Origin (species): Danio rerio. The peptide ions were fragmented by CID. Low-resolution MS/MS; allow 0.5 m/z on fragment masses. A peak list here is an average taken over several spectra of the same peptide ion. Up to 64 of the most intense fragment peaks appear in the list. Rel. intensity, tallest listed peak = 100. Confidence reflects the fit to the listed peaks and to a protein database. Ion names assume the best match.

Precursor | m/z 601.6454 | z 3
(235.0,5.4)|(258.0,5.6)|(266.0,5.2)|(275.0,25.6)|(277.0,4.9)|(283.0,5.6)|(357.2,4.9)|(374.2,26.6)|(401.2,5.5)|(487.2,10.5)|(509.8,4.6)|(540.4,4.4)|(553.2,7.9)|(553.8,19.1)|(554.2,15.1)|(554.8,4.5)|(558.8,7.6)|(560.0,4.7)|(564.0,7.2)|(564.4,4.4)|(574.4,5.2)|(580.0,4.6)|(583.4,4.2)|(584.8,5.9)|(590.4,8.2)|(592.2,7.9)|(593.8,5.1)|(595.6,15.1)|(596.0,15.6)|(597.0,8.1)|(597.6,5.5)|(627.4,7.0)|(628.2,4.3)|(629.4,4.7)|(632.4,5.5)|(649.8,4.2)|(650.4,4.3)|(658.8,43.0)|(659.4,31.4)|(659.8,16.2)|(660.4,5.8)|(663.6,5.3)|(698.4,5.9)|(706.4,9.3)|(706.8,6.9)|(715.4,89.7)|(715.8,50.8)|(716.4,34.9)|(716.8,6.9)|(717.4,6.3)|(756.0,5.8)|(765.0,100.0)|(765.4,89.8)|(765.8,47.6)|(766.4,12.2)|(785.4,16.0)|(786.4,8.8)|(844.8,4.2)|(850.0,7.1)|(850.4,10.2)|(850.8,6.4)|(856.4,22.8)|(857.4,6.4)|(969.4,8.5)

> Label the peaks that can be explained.
y4 540.4 | y5 627.4 | y6 698.4 | y7 785.4 | y8 856.4 | y9 969.4 | y10++ 554.2 | y12++ 658.8 | y13++ 715.4 | y14++ 765.0 | b2 275.0 | b3 374.2 | b4 487.2 | b9++ 509.8 | b12++ 632.4 | y13-H2O++ 706.4 | parent-H2O+++ 596.0 | y7 isotope 786.4 | y8 isotope 857.4

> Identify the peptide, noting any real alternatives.
NC(cam)VILPHIASASYTTR, probability 0.99

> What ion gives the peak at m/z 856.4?
The m/z 856.4 peak is y8, meaning the last 8 residues (ASASYTTR), charge 1+.

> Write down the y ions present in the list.
y4, y5, y6, y7, y8, y9, y10, y12, y13 and y14.